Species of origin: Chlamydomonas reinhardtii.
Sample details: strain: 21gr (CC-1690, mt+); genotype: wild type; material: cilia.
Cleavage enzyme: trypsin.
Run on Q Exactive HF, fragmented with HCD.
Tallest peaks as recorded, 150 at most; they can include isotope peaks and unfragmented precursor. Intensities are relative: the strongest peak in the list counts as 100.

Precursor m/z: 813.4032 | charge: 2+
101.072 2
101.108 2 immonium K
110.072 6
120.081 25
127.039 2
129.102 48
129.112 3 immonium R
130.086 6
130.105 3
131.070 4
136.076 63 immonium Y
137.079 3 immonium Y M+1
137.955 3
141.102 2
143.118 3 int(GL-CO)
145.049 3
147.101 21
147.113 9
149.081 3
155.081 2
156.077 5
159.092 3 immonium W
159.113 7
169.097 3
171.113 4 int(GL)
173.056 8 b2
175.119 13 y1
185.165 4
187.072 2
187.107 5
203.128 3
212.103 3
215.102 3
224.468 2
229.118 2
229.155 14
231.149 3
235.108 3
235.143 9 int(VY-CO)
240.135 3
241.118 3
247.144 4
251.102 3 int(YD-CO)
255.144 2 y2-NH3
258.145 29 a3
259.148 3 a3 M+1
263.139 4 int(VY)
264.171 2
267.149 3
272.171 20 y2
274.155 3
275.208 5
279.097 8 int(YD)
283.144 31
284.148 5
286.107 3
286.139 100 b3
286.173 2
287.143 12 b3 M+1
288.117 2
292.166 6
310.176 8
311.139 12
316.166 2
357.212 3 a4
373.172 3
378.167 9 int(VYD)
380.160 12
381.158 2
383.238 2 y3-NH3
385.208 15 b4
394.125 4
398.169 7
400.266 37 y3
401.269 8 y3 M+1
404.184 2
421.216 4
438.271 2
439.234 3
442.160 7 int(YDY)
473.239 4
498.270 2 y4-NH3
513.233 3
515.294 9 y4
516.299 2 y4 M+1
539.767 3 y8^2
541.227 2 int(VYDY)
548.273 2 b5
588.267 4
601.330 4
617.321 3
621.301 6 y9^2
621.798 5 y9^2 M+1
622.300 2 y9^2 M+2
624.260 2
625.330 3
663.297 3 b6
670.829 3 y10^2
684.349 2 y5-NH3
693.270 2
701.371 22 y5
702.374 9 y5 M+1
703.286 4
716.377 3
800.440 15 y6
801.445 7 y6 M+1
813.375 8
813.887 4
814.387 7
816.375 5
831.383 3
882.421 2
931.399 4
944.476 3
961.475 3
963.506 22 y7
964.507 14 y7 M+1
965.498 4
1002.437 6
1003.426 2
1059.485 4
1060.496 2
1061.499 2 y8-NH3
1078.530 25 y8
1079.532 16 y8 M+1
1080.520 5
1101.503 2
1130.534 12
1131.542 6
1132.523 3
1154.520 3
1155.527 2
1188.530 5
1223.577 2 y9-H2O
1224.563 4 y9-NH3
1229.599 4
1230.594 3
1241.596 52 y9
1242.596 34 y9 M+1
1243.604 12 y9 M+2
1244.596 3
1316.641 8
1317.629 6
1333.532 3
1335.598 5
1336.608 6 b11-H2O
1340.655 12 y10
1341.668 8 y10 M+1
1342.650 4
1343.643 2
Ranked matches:
- DGLVYDYVWDKPR (confidence 99%)
Modified residues: none; Calculated mass: 1624.7886 Da; Precursor mass error: +2.0 ppm; Matched intensity: 58%; Protein match: Dynein axonemal heavy chain 7 (CHLRE_05g244250v5, A0A2K3DSC5); Protein's organism: Chlamydomonas reinhardtii; Neutral mass: 1624.792 Da; Order not fixed by the main ion series: D1-G2
Likely interfering peptide: KYFSVADIDDYYK (2+, m/z 813.89): y1 147.113, b2 292.166, y2 310.176, b3 439.234, y3 473.239, y4 588.267, b5 625.330, y6 816.375, y7 931.399, y8 1002.437, y9 1101.503